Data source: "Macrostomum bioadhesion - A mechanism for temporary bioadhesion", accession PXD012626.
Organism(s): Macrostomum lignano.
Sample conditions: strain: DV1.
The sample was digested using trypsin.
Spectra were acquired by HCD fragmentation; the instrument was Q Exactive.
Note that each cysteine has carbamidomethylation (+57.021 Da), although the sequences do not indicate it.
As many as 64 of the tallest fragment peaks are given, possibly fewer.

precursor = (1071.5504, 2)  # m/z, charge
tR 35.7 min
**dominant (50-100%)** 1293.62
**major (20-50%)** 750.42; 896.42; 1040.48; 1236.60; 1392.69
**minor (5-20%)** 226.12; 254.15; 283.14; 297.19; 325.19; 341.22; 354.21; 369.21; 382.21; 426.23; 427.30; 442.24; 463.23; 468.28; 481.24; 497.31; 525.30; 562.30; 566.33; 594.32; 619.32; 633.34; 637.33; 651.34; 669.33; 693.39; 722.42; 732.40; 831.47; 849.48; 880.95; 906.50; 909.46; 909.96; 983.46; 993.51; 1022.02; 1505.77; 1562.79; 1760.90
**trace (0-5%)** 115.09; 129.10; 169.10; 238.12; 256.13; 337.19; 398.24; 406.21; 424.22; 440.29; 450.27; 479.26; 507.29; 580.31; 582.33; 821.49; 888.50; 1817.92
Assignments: y4+ = 442.24, y7+ +P(ox)GG = 669.33, y10+ +P(ox)GG = 896.42, y11+ +S = 983.46, y12+ +G = 1040.48, y14+ +PV = 1236.60, y15+ +G = 1293.62, y16+ +V = 1392.69, y17+ +L = 1505.77, y18+ +G = 1562.79, y20+ +PT = 1760.90, y20++ = 880.95, y21+ +G = 1817.92, y21++ = 909.46, y23++ +PA = 993.51, y24++ +G = 1022.02, b3+ +VGP = 254.15, b4+ +A = 325.19, b5+ +G = 382.21, b6+ +P = 479.26, b7+ +T = 580.31, b8+ +G = 637.33, b9+ +L = 750.42, b10+ +V = 849.48, b11+ +G = 906.50, b7-H2O+ = 562.30, b8-H2O+ = 619.32, b9-H2O+ = 732.40, b10-H2O+ = 831.47, b11-H2O+ = 888.50, a2+ = 129.10, a4+ = 297.19, a5+ = 354.21, a9+ = 722.42, a10+ = 821.49, int PA = 169.10, int GPA = 226.12, int GPT-H2O = 238.12, int GPT = 256.13, int GPAG = 283.14, int PTGL = 369.21, int PAGPT = 424.22, int PTGLV = 468.28, int PAGPTG = 481.24, int PTGLVG = 525.30, y21++ iso1 = 909.96
ID: VGPAGPTGLVGPVGSP(ox)GGP(ox)GGP(ox)GPR (0.65)
Measured neutral mass: 2141.086 Da